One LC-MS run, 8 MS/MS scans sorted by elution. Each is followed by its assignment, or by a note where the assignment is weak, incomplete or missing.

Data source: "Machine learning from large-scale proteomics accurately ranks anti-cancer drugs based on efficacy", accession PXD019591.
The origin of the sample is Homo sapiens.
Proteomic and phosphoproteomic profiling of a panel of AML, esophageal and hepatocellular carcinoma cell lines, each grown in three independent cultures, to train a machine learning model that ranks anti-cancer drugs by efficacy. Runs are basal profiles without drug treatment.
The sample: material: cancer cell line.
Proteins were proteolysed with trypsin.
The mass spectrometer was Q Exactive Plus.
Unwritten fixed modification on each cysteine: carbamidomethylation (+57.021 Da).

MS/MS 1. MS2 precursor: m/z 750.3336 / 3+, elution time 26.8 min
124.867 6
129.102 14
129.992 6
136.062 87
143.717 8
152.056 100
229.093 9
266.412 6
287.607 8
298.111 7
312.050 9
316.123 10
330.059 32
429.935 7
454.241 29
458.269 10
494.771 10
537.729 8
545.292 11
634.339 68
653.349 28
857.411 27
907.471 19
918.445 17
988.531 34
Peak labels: 634.34 is y5; 988.53 is y8; 494.77 is y8++; 545.29 is y9++; 229.09 is b4; 316.12 is b5; 918.45 is y17-H3PO4++; 298.11 is b5-H2O
Likeliest peptide: GGGGSSSSSSELS[Phospho]TPEKPPHQR
Certainty: 0.10
Alternative assignments: GGGGSSS[Phospho]SSSELSTPEKPPHQR - 0.10; GGGGSSSS[Phospho]SSELSTPEKPPHQR - 0.10; GGGGSSSSSS[Phospho]ELSTPEKPPHQR - 0.10

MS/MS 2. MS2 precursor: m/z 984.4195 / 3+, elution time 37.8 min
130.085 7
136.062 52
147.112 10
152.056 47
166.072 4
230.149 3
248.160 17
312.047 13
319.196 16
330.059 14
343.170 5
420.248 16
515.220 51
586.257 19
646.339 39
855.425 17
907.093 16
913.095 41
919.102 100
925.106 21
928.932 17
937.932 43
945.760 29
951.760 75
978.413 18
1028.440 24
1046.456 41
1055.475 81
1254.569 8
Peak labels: 147.11 is y1; 248.16 is y2; 319.20 is y3; 420.25 is y4; 646.34 is y6; 343.17 is b3; 515.22 is b5; 586.26 is b6; 1046.46 is b10; 937.93 is b18++; 130.09 is y1-NH3; 230.15 is y2-H2O; 1028.44 is b10-H2O; 928.93 is b18-H2O++; 951.76 is precursor-H3PO4+++; 978.41 is precursor-H2O+++
Likeliest peptide: RGEGDAPFSEPGTTSTQRPS[Phospho]S[Phospho]PETATK
Certainty: 0.35
Alternative assignments: RGEGDAPFSEPGTTS[Phospho]TQRPSS[Phospho]PETATK - 0.15; RGEGDAPFSEPGT[Phospho]TSTQRPSS[Phospho]PETATK - 0.10; RGEGDAPFSEPGTT[Phospho]STQRPSS[Phospho]PETATK - 0.10

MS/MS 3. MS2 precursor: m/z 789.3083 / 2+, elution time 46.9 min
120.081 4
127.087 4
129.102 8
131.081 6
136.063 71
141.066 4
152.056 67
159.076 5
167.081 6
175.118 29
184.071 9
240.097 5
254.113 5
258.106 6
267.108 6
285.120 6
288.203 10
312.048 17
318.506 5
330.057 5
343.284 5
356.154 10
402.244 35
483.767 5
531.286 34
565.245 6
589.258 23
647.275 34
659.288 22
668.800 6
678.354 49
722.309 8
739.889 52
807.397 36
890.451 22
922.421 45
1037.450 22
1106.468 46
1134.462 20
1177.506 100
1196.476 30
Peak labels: 175.12 is y1; 288.20 is y2; 402.24 is y3; 531.29 is y4; 678.35 is y5; 807.40 is y6; 922.42 is y7; 1037.45 is y8; 1106.47 is y9-H3PO4; 1177.51 is y10-H3PO4; 589.26 is y10-H3PO4++; 184.07 is b3-H2O; 285.12 is b4-H2O; 356.15 is b5-H2O; 131.08 is int GT-CO; 141.07 is int GT-H2O; 159.08 is int GT; 120.08 is F immonium
Likeliest peptide: GSGTAS[Phospho]DDEFENLR
Certainty: 0.99

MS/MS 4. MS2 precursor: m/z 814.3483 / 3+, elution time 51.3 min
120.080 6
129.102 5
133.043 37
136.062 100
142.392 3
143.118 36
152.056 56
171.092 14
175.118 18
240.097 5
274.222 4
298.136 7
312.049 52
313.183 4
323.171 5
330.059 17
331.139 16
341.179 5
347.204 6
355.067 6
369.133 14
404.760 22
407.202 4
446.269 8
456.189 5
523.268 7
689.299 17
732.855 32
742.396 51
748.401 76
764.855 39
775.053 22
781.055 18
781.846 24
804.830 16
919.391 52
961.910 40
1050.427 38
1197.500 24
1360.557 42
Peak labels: 175.12 is y1; 347.20 is y3; 446.27 is y4; 689.30 is y5; 919.39 is y7; 1050.43 is y8; 1197.50 is y9; 1360.56 is y10; 961.91 is y15++; 331.14 is b3; 804.83 is y12-NH3++; 143.12 is a2; 298.14 is int PAE; 120.08 is F immonium; 133.04 is C(cam) immonium
Likeliest peptide: GLCTSPAEHQYFMTEY[Phospho]VATR
Certainty: 0.99

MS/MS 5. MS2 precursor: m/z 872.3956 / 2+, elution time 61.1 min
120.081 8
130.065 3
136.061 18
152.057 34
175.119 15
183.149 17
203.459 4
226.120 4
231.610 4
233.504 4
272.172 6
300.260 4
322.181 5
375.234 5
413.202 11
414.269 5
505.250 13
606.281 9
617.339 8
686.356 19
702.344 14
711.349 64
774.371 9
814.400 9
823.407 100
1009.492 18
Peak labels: 175.12 is y1; 375.23 is y3; 617.34 is y5; 322.18 is b3; 774.37 is b7; 686.36 is y6-H3PO4; 1009.49 is y8-H3PO4; 505.25 is y8-H3PO4++; 606.28 is y10-H3PO4++; 711.35 is y12-H3PO4++; 823.41 is precursor-H3PO4++; 413.20 is int PISD
Likeliest peptide: [Gln->pyro-Glu]-QIPISDHWS[Phospho]QNLSR
Certainty: 0.98

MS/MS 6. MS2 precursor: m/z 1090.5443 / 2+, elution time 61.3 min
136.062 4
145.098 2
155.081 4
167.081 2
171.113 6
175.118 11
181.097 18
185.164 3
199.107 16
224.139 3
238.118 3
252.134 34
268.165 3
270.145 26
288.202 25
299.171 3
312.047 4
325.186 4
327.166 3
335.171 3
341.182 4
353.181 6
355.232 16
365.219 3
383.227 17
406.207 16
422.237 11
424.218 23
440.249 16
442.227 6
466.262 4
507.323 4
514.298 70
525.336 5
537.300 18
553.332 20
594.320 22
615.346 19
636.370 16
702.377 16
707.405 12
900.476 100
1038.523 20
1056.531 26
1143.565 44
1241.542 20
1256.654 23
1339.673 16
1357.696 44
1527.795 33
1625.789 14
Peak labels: 175.12 is y1; 288.20 is y2; 514.30 is y4; 615.35 is y5; 702.38 is y6; 900.48 is y8; 1241.54 is y11; 1625.79 is y15; 270.15 is b3; 442.23 is b5; 1056.53 is y10-H3PO4; 1143.57 is y11-H3PO4; 1256.65 is y12-H3PO4; 1357.70 is y13-H3PO4; 1527.80 is y15-H3PO4; 155.08 is b2-H2O; 252.13 is b3-H2O; 353.18 is b4-H2O; 424.22 is b5-H2O; 537.30 is b6-H2O; 594.32 is b7-H2O; 707.41 is b8-H2O; 145.10 is a2; 171.11 is int LG; 181.10 is int PT-H2O; 199.11 is int PT; 341.18 is int APTA; 355.23 is int ALGI; 383.23 is int PTAL; 440.25 is int PTALG; 553.33 is int PTALGI
Likeliest peptide: TAPTALGITLSSS[Phospho]PTSTPELR
Certainty: 0.90
Alternative assignments: TAPTALGITLSS[Phospho]SPTSTPELR - 0.10

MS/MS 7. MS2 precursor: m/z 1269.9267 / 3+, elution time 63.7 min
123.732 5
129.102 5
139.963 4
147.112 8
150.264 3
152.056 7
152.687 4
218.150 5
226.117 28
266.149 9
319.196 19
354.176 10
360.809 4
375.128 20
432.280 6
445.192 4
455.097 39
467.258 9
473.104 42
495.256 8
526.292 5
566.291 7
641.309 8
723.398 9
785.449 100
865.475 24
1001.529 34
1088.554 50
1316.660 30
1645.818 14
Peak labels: 147.11 is y1; 218.15 is y2; 319.20 is y3; 432.28 is y4; 785.45 is y7; 1001.53 is y9; 1088.55 is y10; 1316.66 is y12; 1645.82 is y15; 723.40 is b8; 865.48 is b10; 129.10 is y1-H2O; 226.12 is int PQ; 266.15 is int PPA; 354.18 is int PQQ; 445.19 is int SELD; 467.26 is int PQQL; 495.26 is int PPASAA; 641.31 is int PVSELD
Likeliest peptide: LVSPPASAAASS[Phospho]PSSSPS[Phospho]PQPVSELDLSSEPQQLTAK
Certainty: 0.20
Alternative assignments: LVSPPASAAASSPSSS[Phospho]PS[Phospho]PQPVSELDLSSEPQQLTAK - 0.20; LVSPPASAAASS[Phospho]PSSS[Phospho]PSPQPVSELDLSSEPQQLTAK - 0.15

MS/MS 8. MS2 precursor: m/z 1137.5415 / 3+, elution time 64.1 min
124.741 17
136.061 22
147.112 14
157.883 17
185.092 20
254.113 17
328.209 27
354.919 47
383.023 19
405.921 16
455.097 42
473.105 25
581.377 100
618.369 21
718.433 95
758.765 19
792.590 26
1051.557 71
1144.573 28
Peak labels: 581.38 is y5; 718.43 is y6; 1051.56 is y19++; 1144.57 is y20++; 185.09 is b2; 254.11 is b3-H2O
Likeliest peptide: SPSMPS[Phospho]LNQTWPELNQSSEDTAIVHPVPIR
Certainty: 0.25
Alternative assignments: SPS[Phospho]MPSLNQTWPELNQSSEDTAIVHPVPIR - 0.15; S[Phospho]PSMPSLNQTWPELNQSSEDTAIVHPVPIR - 0.10; SPSMPSLNQT[Phospho]WPELNQSSEDTAIVHPVPIR - 0.05